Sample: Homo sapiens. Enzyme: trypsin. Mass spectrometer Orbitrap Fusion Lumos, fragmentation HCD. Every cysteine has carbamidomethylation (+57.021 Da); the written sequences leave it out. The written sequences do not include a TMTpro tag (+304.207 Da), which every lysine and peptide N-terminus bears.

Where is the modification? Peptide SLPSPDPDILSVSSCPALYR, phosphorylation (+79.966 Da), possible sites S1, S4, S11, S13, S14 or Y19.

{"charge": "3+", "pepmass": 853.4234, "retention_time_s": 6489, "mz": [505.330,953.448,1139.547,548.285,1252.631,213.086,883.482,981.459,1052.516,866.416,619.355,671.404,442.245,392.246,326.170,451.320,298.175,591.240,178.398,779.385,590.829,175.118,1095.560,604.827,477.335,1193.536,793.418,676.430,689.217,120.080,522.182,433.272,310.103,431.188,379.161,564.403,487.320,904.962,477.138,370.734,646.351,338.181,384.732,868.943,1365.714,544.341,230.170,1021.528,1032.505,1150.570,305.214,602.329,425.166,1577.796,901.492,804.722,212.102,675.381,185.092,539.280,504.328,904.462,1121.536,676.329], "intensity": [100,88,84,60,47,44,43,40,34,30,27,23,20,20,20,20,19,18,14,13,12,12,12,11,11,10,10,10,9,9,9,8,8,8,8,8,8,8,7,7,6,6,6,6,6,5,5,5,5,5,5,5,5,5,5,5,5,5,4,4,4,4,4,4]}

For b1 at 392.246 and b2 at 505.330, S4 gives a match and placement on S1 gives none. It is S4, and not S11, that fits b6 at 981.459, y10 at 1139.547 and y11 at 1252.631. ion(s): y8 at 953.448, y10 at 1139.547 and y11 at 1252.631 | fits: S4 | does not fit: S13. Assigned site S4: SLPS(+79.97)PDPDILSVSSCPALYR.

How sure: 0.99
Annotation:
175.118: y1
338.181: y2
619.355: y5
779.385: y6
866.416: y7
953.448: y8
1052.516: y9
1139.547: y10
1252.631: y11
1365.714: y12
1577.796: y14
392.246: b1
505.330: b2
981.459: b6
1193.536: b8
602.329: y5-17
1121.536: y10-18
487.320: b2-18
671.404: b4-98
883.482: b6-98
1095.560: b8-98
477.335: a2
185.092: internal PD-28
213.086: internal PD
326.170: internal PDI
425.166: internal PDPD
477.138: internal PS(+79.97)PD
689.217: internal PS(+79.97)PDPD
305.214: cleaved tag